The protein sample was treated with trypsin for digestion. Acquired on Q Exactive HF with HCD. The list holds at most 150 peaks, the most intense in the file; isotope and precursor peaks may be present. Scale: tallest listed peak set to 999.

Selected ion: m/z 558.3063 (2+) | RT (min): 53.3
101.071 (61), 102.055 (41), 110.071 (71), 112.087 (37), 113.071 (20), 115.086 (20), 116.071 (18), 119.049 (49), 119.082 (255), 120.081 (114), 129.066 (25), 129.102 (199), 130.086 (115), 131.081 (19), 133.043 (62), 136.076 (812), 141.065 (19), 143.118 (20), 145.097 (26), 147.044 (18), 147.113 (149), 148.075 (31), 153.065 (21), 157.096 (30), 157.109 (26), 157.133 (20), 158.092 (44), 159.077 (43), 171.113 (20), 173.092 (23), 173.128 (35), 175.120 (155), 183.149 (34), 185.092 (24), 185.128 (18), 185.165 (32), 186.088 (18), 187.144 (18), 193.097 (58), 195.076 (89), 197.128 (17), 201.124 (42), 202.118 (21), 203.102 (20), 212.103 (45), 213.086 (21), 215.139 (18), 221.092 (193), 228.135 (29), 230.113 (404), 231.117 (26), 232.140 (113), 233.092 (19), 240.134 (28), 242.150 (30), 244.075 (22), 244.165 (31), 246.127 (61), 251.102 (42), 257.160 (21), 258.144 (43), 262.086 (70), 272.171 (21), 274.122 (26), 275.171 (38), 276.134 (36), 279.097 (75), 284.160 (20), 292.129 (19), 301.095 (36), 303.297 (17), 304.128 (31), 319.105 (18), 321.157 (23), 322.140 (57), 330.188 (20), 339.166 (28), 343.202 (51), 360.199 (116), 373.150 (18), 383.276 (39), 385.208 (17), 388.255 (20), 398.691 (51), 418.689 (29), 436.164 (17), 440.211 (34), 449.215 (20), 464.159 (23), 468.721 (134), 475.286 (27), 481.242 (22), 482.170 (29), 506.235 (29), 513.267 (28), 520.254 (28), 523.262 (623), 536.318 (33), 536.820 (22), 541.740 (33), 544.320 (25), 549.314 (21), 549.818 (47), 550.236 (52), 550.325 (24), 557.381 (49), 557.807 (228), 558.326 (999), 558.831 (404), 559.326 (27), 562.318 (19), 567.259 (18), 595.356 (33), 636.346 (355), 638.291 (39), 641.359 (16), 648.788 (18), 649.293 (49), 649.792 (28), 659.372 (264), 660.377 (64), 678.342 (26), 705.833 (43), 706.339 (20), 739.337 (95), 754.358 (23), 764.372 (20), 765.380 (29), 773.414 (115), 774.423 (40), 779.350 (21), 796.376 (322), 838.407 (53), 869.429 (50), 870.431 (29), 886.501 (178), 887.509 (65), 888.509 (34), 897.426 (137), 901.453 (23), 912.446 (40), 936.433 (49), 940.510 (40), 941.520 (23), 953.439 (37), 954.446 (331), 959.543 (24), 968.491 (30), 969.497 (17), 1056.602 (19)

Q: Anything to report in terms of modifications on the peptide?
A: None.

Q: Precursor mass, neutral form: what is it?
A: 1114.598 Da = 2 × (m/z − 1.00728).

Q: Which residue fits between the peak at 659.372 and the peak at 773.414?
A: Peak-to-peak difference 114.042; matches asparagine (N), residue mass 114.043.

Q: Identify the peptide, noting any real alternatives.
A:
* TQLNPSSLQK (confident, 99%)

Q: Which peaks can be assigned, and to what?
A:
230.113 b2
659.372 y6
129.102 y1-H2O
886.501 y8
147.113 y1
773.414 y7
130.086 y1-NH3
887.509 y8 iso1
660.377 y6 iso1
101.071 immonium Q
212.103 b2-H2O
258.144 y2-NH3
774.423 y7 iso1
275.171 y2
440.211 b4-NH3
888.509 y8 iso2
475.286 y4
231.117 b2 iso1
202.118 a2
257.160 y2-H2O
213.086 b2-NH3
330.188 y6^2
388.255 y3
562.318 y5
641.359 y6-H2O
Further peaks fit a co-eluting peptide: YGTC[+57.0215]IYQGR (2+), giving y1 175.120, b2 221.092, y2 232.140, b3 322.140, y3 360.199, b4 482.170, y4 523.262, y5 636.346, y6 796.376, y7 897.426, y8 954.446